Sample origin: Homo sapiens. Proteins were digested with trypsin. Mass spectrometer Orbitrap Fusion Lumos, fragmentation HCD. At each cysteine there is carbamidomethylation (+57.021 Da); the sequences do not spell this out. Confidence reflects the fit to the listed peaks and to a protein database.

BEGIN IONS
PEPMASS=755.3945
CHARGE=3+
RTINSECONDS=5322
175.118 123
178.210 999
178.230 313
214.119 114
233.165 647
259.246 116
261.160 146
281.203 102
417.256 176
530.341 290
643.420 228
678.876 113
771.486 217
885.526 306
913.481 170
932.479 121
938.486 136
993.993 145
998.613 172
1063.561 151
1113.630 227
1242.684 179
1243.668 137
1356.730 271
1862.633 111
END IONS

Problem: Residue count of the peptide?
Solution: It has 18 residues.

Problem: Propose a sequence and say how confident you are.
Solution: FLQGDSFLNEDLNQLIK[+114.0429]R (99%)

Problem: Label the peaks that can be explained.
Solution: y1 +R at 175.118 | y2 +K[+114.0429] at 417.256 | y3 +I at 530.341 | y4 +L at 643.420 | y5 +Q at 771.486 | y6 +N at 885.526 | y7 +L at 998.613 | y8 +D at 1113.630 | y9 +E at 1242.684 | y10 +N at 1356.730 | y15(2+) at 938.486 | b2 +FL at 261.160 | y16-17(2+) at 993.993 | a2 at 233.165

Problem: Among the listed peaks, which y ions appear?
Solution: y1, y2, y3, y4, y5, y6, y7, y8, y9, y10 and y15.

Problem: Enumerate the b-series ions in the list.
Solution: b2.